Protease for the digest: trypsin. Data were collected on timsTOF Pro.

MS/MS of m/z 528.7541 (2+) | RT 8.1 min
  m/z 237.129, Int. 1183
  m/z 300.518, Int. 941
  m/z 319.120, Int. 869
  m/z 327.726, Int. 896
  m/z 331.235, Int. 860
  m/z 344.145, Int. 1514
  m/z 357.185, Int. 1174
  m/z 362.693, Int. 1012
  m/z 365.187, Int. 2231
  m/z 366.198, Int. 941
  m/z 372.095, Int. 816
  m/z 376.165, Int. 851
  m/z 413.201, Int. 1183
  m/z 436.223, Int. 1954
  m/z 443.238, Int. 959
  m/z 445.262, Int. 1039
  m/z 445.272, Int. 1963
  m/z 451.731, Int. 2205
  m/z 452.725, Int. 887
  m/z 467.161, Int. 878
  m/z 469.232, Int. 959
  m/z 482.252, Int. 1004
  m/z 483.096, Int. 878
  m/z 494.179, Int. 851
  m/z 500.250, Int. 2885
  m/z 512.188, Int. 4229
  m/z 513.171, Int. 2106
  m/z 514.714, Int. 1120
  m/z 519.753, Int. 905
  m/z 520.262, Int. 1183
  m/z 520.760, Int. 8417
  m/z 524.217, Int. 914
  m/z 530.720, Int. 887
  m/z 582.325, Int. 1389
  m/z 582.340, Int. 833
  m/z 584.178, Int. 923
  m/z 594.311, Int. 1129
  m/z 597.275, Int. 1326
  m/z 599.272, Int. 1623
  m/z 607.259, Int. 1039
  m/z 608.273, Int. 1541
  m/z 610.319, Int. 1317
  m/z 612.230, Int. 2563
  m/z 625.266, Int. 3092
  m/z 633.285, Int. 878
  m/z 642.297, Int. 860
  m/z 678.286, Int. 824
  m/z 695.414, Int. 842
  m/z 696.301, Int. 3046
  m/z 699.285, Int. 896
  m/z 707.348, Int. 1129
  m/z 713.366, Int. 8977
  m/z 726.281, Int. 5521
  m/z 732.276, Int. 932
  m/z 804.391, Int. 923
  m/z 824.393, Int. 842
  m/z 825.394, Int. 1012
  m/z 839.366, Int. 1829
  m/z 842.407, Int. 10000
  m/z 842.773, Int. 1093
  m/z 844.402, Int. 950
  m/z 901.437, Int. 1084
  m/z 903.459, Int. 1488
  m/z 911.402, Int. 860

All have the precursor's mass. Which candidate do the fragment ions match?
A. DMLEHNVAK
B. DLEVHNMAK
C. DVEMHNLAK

Candidate C.

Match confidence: secure, 99%
Ion assignments: 331.235: y3 | 445.272: y4 | 582.340: y5 | 713.366: y6 | 357.185: y6++ | 842.407: y7 | 344.145: b3 | 612.230: b5 | 726.281: b6 | 839.366: b7 | 824.393: y7-H2O | 825.394: y7-NH3 | 413.201: y7-NH3++ | 519.753: precursor-H2O++ | 365.187: int HNL | 436.223: int HNLA | 512.188: int EMHN